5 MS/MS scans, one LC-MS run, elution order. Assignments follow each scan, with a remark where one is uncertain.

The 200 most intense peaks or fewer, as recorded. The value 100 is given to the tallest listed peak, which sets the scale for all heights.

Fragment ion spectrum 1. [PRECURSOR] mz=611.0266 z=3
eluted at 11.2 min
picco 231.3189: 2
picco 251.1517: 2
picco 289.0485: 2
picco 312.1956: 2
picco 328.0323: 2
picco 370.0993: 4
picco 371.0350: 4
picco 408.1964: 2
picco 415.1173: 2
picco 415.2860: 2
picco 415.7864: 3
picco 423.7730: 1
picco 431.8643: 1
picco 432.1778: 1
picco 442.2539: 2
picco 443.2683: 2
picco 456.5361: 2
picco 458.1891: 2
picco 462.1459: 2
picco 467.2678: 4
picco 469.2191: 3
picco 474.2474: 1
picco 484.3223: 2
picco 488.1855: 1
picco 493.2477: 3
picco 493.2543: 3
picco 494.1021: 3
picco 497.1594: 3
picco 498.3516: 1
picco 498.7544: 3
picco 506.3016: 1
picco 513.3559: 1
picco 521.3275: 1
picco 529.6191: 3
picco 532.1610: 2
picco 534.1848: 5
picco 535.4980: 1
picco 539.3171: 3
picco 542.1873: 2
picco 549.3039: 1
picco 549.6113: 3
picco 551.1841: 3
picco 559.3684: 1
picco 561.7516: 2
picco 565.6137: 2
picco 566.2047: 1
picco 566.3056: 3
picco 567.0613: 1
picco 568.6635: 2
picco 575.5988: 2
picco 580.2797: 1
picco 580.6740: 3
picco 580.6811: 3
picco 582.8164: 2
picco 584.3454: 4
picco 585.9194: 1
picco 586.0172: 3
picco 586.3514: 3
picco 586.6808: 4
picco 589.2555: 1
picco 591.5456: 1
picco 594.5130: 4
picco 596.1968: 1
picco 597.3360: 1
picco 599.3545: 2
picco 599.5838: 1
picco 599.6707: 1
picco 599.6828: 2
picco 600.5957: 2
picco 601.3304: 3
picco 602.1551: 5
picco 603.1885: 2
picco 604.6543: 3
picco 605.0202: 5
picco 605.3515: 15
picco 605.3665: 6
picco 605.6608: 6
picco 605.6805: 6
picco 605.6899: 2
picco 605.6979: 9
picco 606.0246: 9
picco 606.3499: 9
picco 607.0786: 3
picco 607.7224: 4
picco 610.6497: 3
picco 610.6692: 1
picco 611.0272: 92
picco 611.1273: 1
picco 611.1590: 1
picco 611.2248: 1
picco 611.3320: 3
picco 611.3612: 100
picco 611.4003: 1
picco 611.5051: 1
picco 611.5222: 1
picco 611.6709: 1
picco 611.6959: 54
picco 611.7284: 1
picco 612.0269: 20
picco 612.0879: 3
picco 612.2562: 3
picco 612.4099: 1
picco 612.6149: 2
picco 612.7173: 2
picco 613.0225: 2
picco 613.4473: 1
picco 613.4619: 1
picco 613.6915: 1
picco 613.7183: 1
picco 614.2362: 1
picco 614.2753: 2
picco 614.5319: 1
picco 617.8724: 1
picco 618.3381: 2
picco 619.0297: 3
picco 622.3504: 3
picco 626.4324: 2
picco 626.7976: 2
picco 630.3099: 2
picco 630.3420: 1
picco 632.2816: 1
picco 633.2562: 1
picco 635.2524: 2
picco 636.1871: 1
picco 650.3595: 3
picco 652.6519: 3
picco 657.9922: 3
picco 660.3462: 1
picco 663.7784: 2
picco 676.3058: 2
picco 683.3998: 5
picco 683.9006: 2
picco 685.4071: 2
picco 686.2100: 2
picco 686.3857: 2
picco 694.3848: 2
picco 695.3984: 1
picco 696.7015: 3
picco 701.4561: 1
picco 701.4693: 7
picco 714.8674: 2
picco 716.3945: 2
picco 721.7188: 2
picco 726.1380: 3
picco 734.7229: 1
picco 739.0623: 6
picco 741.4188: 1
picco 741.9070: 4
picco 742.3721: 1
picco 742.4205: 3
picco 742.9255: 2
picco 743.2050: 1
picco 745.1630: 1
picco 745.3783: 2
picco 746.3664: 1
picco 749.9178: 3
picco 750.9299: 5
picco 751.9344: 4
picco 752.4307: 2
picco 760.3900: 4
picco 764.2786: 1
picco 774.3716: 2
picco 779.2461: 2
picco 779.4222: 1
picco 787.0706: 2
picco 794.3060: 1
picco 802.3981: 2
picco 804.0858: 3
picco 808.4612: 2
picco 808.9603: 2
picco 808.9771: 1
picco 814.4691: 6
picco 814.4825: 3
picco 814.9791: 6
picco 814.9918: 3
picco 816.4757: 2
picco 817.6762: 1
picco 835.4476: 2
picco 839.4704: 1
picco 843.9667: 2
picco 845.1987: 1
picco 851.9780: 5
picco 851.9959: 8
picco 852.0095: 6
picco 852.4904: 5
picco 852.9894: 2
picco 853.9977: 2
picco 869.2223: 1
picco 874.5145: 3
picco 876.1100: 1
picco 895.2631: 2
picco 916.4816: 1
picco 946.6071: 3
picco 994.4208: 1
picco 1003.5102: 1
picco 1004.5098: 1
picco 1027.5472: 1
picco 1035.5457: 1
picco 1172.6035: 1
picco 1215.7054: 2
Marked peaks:
701.4693: y6
415.2860: y7^2
617.8724: y10^2
683.3998: y11^2
808.4612: y13^2
539.3171: y13^3
851.9959: y14^2
760.3900: b6
622.3504: b10^2
686.3857: b11^2
814.4691: b13^2
443.2683: y4-17
312.1956: b3-17
742.3721: b6-18
493.2477: b8-17^2
741.4188: b12-18^2
741.9070: b12-17^2
605.0202: p-18^3
605.3515: p-17^3
611.0272: p^3
605.6805: p-17^3+i
683.9006: y11^2+i
808.9603: y13^2+i
852.4904: y14^2+i
852.9894: y14^2+2i
Possible peptides:
- KSLHMYLEKLKQKKG: 0.99
Mods: none; Mass error: +1.6 ppm; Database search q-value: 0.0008; Neutral mass: 1830.058 Da

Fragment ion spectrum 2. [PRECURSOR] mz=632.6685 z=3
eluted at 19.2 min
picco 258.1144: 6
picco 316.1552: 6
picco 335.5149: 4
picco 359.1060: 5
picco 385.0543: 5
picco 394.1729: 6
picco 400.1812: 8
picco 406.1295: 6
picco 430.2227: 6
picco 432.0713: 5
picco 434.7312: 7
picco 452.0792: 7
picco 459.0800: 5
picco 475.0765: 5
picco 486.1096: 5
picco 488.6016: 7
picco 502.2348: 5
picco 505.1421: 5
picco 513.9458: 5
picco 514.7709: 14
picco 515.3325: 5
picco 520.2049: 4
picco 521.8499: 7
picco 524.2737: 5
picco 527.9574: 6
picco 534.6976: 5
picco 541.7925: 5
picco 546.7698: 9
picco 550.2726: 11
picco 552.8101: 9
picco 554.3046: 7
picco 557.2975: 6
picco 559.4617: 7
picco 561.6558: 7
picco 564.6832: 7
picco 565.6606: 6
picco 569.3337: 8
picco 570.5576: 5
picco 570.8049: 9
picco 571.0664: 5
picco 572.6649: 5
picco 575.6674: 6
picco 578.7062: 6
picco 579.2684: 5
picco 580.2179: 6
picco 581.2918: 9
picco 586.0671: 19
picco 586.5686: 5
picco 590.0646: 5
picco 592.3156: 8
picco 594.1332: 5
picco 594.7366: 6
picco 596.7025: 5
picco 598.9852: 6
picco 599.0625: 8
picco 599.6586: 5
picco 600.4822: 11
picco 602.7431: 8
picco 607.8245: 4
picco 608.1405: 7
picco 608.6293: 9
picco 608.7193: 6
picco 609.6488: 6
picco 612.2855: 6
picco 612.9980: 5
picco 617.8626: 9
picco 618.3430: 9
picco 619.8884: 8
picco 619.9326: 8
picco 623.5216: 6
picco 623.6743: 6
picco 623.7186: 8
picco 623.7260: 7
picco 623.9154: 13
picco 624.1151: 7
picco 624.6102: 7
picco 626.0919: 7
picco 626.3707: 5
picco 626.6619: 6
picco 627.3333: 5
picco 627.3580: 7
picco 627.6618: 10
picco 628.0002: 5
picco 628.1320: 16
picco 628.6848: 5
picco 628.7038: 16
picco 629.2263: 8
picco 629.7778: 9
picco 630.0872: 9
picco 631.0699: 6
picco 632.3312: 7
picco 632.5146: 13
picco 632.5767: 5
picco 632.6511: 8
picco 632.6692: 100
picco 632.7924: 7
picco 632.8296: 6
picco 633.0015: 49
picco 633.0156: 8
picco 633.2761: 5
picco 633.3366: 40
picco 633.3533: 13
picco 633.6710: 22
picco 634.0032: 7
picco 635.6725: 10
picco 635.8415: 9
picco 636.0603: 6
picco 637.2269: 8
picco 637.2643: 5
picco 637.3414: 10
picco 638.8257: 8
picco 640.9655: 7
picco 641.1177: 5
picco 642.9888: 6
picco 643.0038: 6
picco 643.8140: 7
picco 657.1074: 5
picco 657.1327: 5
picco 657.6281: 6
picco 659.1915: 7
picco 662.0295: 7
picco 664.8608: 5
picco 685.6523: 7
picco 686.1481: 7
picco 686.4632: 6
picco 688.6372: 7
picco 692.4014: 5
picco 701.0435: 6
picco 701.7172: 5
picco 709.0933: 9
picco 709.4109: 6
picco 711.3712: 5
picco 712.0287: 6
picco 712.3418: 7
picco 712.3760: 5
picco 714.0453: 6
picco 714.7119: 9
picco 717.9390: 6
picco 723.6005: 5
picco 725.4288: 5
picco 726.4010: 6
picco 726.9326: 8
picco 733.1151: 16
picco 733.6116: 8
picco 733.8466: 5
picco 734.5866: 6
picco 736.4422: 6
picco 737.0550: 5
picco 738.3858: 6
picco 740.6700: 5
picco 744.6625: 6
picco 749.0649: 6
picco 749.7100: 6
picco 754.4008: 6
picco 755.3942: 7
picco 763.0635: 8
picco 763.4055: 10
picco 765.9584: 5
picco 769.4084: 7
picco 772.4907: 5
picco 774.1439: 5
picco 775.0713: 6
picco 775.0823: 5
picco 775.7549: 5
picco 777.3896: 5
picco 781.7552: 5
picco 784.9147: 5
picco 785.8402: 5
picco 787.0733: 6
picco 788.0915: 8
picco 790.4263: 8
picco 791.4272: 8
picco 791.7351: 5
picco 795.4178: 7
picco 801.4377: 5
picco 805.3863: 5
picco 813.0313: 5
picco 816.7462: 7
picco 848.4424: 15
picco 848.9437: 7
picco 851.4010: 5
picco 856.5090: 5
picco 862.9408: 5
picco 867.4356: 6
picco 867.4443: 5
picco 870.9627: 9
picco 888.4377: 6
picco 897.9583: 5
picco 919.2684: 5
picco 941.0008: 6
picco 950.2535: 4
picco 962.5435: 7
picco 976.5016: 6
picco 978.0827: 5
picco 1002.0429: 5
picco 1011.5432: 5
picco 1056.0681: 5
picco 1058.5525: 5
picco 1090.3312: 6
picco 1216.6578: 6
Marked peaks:
554.3046: y5
769.4084: y7
434.7312: y8^2
726.4010: y13^2
848.4424: y15^2
897.9583: y16^2
598.9852: y16^3
316.1552: b3
514.7709: b9^2
607.8245: b11^2
870.9627: b16^2
626.6619: p-18^3
632.6692: p^3
633.0015: p^3+i
633.3366: p^3+2i
633.6710: p^3+3i
848.9437: y15^2+i
Possible peptides:
- TVDEKILNDVSQAKAQH: 0.90
Mods: none; Mass error: +4.6 ppm; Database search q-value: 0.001; Neutral mass: 1894.984 Da

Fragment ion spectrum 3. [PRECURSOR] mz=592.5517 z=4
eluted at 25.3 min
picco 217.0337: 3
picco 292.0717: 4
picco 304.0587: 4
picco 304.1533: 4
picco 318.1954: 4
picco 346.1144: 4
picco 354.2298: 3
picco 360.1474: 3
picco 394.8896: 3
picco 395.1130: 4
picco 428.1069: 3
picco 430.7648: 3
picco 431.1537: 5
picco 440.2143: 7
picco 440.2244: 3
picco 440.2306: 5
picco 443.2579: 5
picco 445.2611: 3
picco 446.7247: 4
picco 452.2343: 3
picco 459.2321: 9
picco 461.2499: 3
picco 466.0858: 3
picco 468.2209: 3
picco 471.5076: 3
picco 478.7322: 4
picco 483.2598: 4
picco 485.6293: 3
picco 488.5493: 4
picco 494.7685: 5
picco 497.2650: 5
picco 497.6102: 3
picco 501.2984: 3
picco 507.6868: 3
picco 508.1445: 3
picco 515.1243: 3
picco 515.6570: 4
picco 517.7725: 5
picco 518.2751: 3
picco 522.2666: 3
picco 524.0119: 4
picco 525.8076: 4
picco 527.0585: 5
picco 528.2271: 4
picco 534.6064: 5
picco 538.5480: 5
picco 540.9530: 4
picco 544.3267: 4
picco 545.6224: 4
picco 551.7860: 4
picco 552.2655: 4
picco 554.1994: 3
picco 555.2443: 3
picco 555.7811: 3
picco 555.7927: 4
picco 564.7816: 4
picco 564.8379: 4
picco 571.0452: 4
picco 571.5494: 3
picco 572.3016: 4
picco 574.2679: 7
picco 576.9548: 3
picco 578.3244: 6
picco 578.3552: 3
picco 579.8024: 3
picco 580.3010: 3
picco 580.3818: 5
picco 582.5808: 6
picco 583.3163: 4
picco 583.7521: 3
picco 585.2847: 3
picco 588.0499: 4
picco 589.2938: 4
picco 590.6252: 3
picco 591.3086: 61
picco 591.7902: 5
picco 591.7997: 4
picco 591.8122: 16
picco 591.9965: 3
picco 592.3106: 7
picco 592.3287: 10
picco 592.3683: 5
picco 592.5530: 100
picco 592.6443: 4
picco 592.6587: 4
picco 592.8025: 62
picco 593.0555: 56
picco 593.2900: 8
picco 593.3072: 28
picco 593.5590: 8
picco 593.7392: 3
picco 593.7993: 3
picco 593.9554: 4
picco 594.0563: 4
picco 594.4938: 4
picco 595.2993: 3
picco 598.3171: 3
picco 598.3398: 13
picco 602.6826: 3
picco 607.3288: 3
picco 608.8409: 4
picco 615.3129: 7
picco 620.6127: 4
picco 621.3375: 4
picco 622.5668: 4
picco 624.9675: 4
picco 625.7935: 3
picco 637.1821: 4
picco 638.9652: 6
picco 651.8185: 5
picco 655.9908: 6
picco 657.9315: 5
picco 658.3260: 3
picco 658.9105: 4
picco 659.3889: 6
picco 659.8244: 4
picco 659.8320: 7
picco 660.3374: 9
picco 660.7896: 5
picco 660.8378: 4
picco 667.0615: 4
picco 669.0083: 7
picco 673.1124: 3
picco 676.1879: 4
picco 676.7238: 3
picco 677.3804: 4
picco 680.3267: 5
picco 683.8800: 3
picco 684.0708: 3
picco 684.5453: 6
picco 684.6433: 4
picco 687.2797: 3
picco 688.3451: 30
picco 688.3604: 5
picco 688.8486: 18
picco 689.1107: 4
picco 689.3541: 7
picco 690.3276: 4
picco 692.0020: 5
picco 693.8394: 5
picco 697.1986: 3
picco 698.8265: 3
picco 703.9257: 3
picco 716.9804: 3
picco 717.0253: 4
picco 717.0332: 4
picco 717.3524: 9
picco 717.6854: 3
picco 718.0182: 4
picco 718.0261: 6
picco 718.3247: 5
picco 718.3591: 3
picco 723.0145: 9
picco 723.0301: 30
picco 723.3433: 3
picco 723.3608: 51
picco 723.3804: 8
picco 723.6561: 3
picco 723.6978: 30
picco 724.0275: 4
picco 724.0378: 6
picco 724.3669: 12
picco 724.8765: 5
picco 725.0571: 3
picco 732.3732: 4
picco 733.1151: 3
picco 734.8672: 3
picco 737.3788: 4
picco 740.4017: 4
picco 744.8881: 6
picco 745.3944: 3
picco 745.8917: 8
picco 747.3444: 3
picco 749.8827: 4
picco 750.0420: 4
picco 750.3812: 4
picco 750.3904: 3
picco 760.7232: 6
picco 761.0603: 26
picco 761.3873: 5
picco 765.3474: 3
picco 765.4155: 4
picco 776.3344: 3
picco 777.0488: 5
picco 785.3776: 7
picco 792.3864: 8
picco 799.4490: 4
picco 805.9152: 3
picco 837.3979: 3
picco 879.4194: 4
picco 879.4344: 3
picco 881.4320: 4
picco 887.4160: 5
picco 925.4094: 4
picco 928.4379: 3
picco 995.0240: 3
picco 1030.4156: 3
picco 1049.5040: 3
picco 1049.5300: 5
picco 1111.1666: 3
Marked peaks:
598.3398: y4
928.4379: y7
659.8320: y10^2
440.2306: y10^3
688.3451: y11^2
459.2321: y11^3
744.8881: y12^2
723.0301: y17^3
760.7232: y18^3
621.3375: b5
879.4194: b7
440.2143: b7^2
1049.5300: b9
590.6252: b15^3
732.3732: b6-18
585.2847: b10-17^2
588.0499: p-18^4
592.5530: p^4
747.3444: internal-PRSQDY
592.8025: p^4+i
593.0555: p^4+2i
593.3072: p^4+3i
660.3374: y10^2+i
660.8378: y10^2+2i
688.8486: y11^2+i
689.3541: y11^2+2i
723.3608: y17^3+i
723.6978: y17^3+2i
724.0275: y17^3+3i
724.0378: y17^3+3i
745.3944: y12^2+i
Possible peptides:
- SLYRTEELGHPRSQDYRLF: 0.90
Mods: none; Mass error: +0.4 ppm; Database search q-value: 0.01; Neutral mass: 2366.178 Da

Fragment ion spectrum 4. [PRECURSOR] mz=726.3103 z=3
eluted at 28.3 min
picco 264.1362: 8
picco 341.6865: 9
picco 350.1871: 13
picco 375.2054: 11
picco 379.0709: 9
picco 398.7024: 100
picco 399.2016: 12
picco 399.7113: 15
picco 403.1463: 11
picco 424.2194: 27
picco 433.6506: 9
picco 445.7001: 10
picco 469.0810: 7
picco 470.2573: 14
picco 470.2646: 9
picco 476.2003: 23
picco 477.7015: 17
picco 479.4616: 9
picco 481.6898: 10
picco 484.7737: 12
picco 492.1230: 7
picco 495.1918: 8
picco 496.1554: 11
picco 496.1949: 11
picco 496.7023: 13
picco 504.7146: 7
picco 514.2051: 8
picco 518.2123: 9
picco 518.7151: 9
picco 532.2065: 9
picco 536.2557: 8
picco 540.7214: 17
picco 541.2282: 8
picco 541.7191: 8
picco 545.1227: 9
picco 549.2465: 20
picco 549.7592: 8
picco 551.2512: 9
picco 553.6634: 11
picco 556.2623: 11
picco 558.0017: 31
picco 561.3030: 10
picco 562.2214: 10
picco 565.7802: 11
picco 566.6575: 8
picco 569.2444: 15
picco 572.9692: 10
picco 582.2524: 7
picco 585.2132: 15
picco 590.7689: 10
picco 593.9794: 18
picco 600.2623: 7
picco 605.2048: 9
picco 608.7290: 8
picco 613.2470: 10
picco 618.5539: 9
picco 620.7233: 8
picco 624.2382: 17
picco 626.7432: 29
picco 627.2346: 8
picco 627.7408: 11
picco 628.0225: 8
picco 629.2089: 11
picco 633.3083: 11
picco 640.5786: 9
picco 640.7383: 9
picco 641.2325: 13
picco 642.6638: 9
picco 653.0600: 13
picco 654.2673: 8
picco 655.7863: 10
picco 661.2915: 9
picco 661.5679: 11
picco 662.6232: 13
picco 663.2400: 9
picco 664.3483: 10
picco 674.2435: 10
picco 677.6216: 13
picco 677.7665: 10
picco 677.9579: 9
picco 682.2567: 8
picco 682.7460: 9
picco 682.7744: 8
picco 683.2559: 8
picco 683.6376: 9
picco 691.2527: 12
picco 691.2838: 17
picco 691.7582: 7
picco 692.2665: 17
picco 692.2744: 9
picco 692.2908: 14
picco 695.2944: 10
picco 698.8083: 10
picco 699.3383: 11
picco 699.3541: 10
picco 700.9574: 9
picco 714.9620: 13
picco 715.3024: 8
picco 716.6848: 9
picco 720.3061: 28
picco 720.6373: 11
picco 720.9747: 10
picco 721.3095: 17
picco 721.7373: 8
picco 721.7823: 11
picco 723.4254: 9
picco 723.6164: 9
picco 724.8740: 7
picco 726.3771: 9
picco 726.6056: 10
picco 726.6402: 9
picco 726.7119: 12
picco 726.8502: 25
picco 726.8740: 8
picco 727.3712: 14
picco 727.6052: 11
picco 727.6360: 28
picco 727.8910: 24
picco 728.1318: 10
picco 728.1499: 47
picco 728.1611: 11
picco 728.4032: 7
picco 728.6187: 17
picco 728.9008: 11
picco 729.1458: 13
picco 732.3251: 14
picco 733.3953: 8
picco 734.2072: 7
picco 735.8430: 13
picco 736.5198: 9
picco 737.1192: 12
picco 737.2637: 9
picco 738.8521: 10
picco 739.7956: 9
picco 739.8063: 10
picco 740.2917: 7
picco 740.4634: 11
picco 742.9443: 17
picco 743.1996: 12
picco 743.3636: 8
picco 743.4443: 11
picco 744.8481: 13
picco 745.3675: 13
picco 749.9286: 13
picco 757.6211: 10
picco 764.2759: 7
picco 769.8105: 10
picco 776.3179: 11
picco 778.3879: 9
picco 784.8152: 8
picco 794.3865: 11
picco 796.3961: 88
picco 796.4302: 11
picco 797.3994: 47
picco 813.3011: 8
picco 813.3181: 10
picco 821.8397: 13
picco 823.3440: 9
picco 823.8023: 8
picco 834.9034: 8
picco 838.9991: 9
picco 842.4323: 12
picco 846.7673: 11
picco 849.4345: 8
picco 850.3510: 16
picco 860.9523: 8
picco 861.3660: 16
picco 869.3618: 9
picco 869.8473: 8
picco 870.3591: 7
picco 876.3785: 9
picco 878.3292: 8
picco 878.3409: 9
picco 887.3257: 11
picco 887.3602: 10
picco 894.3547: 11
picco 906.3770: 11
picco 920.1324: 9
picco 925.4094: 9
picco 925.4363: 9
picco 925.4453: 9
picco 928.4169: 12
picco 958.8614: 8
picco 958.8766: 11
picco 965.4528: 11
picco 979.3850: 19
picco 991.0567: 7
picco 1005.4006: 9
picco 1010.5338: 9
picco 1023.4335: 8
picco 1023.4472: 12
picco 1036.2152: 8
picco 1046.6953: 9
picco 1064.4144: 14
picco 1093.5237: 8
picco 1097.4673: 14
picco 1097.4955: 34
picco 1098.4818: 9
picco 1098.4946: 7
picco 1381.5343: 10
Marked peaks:
1381.5343: y11
925.4094: y15^2
699.3383: b6
796.3961: b7
398.7024: b7^2
925.4363: b8
778.3879: b7-18
1023.4335: b9-17
720.3061: p-18^3
399.2016: b7^2+i
720.6373: p-18^3+i
720.9747: p-18^3+2i
721.3095: p-18^3+3i
797.3994: b7+i
Possible peptides:
- DPDDKKPEDWEDSEFIPD: 0.35
- FFAGTETASHWSGYMEGAVE: 0.20
Neutral mass: 2175.909 Da

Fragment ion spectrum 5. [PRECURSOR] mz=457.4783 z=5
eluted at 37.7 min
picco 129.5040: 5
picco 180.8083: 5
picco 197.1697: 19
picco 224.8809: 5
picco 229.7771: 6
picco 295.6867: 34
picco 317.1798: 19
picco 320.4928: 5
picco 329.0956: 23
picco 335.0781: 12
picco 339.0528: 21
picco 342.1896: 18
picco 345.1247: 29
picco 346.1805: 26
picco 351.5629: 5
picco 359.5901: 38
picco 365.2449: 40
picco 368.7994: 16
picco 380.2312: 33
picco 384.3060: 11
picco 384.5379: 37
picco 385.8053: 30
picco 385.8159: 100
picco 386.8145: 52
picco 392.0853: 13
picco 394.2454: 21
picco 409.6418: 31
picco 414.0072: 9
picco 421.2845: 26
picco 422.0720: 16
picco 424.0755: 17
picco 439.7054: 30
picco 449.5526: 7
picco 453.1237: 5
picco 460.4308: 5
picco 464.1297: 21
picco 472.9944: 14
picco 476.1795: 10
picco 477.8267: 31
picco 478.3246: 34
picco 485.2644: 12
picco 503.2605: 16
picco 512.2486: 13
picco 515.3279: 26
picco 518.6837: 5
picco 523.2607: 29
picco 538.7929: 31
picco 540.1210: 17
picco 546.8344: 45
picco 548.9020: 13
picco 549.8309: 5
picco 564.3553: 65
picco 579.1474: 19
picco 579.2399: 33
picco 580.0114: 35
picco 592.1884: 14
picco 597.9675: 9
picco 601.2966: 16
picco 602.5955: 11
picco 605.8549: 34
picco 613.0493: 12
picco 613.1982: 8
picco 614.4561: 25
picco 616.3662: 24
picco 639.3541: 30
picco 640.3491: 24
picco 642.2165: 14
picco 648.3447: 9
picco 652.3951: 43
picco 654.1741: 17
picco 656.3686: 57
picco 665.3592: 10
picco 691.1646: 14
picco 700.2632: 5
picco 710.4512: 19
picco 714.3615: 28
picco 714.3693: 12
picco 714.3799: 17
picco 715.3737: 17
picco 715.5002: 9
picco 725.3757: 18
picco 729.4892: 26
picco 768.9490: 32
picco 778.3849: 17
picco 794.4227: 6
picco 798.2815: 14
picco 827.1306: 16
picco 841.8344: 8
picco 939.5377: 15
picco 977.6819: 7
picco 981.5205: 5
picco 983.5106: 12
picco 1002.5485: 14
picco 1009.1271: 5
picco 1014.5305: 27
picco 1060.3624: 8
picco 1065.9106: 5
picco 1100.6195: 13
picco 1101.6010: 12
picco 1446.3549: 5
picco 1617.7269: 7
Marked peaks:
614.4561: y5
729.4892: y6
365.2449: y6^2
477.8267: y8^2
652.3951: y17^3
616.3662: b6
665.3592: b12^2
485.2644: b5-18
656.3686: b12-18^2
768.9490: b14-18^2
478.3246: y8^2+i
Possible peptides:
- TKVSSLIERISDPKDLKKLL: 0.80
Neutral mass: 2282.355 Da

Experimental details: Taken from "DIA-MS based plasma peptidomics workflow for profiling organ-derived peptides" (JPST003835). Taxon: Mus musculus. Experimental condition: material: liver; extract: endogenous peptide extract. The analysis was done without digesting the sample with a protease. Which instrument? timsTOF HT.